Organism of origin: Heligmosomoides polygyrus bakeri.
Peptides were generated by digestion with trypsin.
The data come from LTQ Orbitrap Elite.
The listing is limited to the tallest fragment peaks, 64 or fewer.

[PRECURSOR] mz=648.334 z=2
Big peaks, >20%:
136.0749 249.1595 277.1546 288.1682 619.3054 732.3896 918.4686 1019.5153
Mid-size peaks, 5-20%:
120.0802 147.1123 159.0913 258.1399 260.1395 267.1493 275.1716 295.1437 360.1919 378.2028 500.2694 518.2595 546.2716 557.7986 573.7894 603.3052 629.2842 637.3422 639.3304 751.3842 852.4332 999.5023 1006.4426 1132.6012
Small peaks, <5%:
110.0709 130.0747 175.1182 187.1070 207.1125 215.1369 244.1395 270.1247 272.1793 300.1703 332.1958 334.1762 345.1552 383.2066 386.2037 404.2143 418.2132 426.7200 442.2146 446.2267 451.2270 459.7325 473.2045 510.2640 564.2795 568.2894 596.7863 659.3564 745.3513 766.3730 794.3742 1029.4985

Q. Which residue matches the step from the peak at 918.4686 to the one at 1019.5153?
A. The interval measures 101.0467 and matches threonine (T), residue mass 101.0477.

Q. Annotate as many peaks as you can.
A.
147.1123	y1
275.1716	y2
404.2143	y3
518.2595	y4
619.3054	y5
732.3896	y6
918.4686	y7
1019.5153	y8
510.2640	y8^2+
1132.6012	y9
277.1546	b2
378.2028	b3
564.2795	b4
386.2037	y3-H2O
451.2270	y7-NH3^2+
557.7986	y9-H2O^2+
360.1919	b3-H2O
546.2716	b4-H2O
659.3564	b5-H2O
249.1595	a2
639.3304	p-H2O^2+
215.1369	LT internal
300.1703	WL internal
136.0749	immonium Y
159.0913	immonium W

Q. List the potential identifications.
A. YLTWLTNEQK - almost certain, 99%